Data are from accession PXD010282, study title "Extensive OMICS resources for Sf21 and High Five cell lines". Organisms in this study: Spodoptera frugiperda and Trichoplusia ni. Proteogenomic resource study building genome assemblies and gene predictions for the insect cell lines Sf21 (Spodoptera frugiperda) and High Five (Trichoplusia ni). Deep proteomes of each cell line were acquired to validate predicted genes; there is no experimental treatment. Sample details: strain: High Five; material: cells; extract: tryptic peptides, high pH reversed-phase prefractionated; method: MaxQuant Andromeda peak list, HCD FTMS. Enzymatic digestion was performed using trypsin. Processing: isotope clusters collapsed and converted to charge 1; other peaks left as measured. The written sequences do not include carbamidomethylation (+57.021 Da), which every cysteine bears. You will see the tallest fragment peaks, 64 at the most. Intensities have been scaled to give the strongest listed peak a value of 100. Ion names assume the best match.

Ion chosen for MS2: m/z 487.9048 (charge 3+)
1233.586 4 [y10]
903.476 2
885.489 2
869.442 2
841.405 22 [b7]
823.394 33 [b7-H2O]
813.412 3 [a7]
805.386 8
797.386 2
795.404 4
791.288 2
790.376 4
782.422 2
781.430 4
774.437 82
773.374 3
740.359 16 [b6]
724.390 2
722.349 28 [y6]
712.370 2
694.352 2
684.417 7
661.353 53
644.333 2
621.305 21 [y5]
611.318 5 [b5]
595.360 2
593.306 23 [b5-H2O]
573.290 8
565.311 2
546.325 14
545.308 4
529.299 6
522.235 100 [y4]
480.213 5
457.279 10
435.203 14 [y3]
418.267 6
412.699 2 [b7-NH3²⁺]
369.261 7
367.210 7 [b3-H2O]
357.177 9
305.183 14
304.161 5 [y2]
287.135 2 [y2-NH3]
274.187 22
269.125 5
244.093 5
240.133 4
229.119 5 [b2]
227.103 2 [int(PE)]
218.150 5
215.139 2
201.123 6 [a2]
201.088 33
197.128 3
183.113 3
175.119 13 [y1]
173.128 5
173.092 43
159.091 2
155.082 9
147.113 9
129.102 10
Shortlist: {"EVRPEETVSMER": "99%"}
Theoretical neutral mass: 1460.6929 Da
Error: -0.3 ppm
Bond coverage: 8 of 11